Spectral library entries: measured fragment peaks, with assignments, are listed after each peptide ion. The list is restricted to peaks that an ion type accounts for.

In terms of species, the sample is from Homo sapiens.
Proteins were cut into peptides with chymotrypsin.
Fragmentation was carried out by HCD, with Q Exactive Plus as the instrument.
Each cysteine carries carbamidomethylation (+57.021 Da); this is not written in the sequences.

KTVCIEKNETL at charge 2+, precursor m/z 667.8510
[102.055]=42 immonium E, [132.102]=83 y1, [212.139]=36 b2-H2O, [215.139]=93 y2-H2O, [230.149]=47 b2
[233.149]=100 y2, [329.218]=43 b3, [403.165]=37 CIE internal, [489.249]=35 b4, [551.785]=73 b9++
[593.305]=44 b10-H2O++, [604.330]=53 y5, [715.359]=38 y6-H2O, [731.376]=87 b6, [733.372]=66 y6
[846.454]=39 y7, [1006.484]=78 y8, [1102.549]=46 b9, [1105.554]=53 y9, [1206.600]=44 y10
Posterior probability: 99%

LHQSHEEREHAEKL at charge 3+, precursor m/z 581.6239
[110.072]=29 immonium H, [132.102]=11 y1, [223.155]=22 a2, [243.172]=8 y2-NH3, [251.151]=100 b2
[260.198]=35 y2, [266.125]=10 HQ internal, [379.211]=18 b3, [543.930]=75 y13+++, [573.770]=5 b9++
[575.615]=7 precursor-H2O+++, [575.953]=11 precursor-NH3+++, [639.312]=9 y10++, [642.295]=15 b10++, [673.822]=6 y11-H2O++
[677.810]=19 b11++, [682.834]=27 y11++, [732.349]=8 b6, [733.328]=6 b12-H2O++, [737.857]=21 y12-H2O++
[738.351]=36 y12-NH3++, [742.339]=42 b12++, [746.862]=46 y12++, [806.879]=15 y13-NH3++, [815.386]=14 y13++
Posterior probability: 99%

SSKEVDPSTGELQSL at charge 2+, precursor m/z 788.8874
[101.071]=20 immonium Q, [102.055]=30 immonium E, [132.102]=36 y1, [147.076]=14 a2, [175.071]=22 b2
[201.123]=14 y2-H2O, [219.134]=69 y2, [303.169]=16 b3, [312.155]=15 VDP internal, [329.181]=40 y3-H2O
[347.191]=21 y3, [432.208]=25 b4, [472.206]=24 PSTGE internal, [531.275]=42 b5, [559.257]=15 b11++
[585.285]=28 PSTGEL internal, [646.305]=100 b6, [679.827]=13 b13++, [714.338]=15 b14-H2O++, [723.338]=14 b14++
[780.384]=25 precursor-NH3++, [931.456]=42 y9, [1117.500]=49 b11, [1230.563]=21 b12, [1358.619]=16 b13
Posterior probability: 99%

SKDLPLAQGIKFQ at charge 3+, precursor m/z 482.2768
[101.071]=13 immonium Q, [120.081]=100 immonium F, [130.050]=9 y1-NH3, [147.076]=7 y1, [166.085]=13 b3++
[271.152]=9 b5++, [294.145]=15 y2, [299.173]=5 QGI internal, [327.690]=8 b6++, [422.240]=16 y3
[444.245]=21 b4, [446.275]=12 GIKF internal, [523.285]=5 b5-H2O, [541.297]=23 b5, [592.347]=31 y5
[654.377]=23 b6, [703.380]=17 y6-NH3, [725.417]=8 b7, [791.439]=7 y7
Posterior probability: 99%